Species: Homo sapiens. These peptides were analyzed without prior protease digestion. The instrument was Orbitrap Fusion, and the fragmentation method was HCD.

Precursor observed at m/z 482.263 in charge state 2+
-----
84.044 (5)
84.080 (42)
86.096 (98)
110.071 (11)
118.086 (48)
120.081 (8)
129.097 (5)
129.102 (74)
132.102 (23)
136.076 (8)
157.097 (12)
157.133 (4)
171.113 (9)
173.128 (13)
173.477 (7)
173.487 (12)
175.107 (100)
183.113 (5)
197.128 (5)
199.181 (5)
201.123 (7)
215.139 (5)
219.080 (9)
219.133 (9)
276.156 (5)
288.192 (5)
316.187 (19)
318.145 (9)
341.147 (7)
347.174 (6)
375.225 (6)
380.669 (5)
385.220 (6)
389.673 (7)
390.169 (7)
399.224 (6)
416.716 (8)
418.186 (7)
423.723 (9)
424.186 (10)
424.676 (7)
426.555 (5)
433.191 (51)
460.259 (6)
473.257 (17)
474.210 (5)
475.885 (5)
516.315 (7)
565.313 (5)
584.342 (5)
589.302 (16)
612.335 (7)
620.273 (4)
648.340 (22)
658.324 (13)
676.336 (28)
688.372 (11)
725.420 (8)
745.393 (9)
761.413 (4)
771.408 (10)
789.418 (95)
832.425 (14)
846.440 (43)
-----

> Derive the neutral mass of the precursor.
962.511 Da, which is the difference m/z − 1.00728 multiplied by 2.

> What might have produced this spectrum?
KAM[Oxidation]LESIGV
Confidence: firm, 99%

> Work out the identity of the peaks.
175.107 -> y2; 86.096 -> imm. L/I; 789.418 -> b7; 118.086 -> y1; 846.440 -> b8; 84.080 -> imm. K-NH3; 676.336 -> b6; 648.340 -> a6; 473.257 -> parent-H2O^2; 589.302 -> b5; 658.324 -> b6-H2O; 173.128 -> internal SI-CO; 157.097 -> y2-H2O; 771.408 -> b7-H2O; 171.113 -> internal IG; 219.080 -> internal AM[Oxidation]; 423.723 -> b8^2; 725.420 -> b7-CH4SO; 201.123 -> internal SI; 390.169 -> internal M[Oxidation]LE; 612.335 -> b6-CH4SO; 460.259 -> b4; 375.225 -> y4; 347.174 -> b3; 183.113 -> b2-NH3; 288.192 -> y3; 84.044 -> imm. E-H2O

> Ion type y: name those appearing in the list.
y1, y2, y3 and y4.

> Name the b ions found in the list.
b3, b4, b5, b6, b7 and b8.

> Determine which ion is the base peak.
That peak, m/z 175.107, is y2: the last 2 residues (GV), charge 1+.

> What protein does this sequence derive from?
Tyrosine--tRNA ligase, cytoplasmic (YARS1, P54577), residues 102 to 110.